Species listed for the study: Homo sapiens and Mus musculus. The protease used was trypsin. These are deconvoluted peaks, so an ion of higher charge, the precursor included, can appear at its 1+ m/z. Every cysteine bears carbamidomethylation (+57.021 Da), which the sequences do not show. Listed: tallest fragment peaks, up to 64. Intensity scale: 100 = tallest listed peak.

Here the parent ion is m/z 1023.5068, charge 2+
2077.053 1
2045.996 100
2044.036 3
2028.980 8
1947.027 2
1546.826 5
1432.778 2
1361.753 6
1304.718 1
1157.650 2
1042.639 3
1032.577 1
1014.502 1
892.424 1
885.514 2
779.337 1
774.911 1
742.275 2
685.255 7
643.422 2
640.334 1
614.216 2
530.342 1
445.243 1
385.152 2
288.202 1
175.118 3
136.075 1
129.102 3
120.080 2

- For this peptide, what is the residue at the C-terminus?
  Residue: arginine (R).

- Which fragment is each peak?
  imm F 120.080, y1 175.118, y2 288.202, b3 385.152, y4 530.342, b5 614.216, y5 643.422, b6 685.255, b7 742.275, precursor-H2O++ 1014.502, y9 1042.639, y10 1157.650, y11 1304.718, y12 1361.753, y13 1432.778, y14 1546.826, precursor 2045.996

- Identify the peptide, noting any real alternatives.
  {"(-17.03)-QLCDNAGFDATNILNKLR": "firm, 99%"}